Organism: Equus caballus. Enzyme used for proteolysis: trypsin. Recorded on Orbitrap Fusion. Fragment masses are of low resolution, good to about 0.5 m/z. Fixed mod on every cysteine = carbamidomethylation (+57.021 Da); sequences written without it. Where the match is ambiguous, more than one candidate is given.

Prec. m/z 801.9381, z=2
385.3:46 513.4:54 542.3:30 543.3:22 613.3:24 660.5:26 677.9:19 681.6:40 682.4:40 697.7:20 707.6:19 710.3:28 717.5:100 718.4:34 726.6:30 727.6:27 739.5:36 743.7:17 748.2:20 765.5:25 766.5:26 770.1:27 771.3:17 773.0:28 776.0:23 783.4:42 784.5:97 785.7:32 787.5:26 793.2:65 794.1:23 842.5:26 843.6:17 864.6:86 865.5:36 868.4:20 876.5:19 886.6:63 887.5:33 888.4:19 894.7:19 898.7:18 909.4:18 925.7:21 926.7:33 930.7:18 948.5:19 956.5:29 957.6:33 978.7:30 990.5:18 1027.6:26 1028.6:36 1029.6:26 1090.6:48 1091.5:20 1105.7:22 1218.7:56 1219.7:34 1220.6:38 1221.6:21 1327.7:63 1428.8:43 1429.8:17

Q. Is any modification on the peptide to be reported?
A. Yes, it carries oxidation on M10.

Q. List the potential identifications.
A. LAVVDQLFGM(ox)QPIR (0.99)

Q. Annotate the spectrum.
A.
y(3) 385.3
y(4) 513.4
y(5) 660.5
y(6) 717.5
y(6) iso1 718.4
b(7) 739.5
p-H2O++ 793.2
y(7) 864.6
y(7) iso1 865.5
b(8) 886.6
b(8) iso1 887.5
b(9)-H2O 925.7
b(10) 1090.6
b(10) iso1 1091.5
y(9) 1105.7
b(11) 1218.7
b(11) iso1 1219.7
y(10) 1220.6
y(10) iso1 1221.6
b(13) 1428.8
b(13) iso1 1429.8

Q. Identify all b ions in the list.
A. b7, b8, b10, b11 and b13.

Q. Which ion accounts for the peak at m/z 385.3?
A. For m/z 385.3, the assignment is y(3): the last 3 residues (PIR), charge 1+.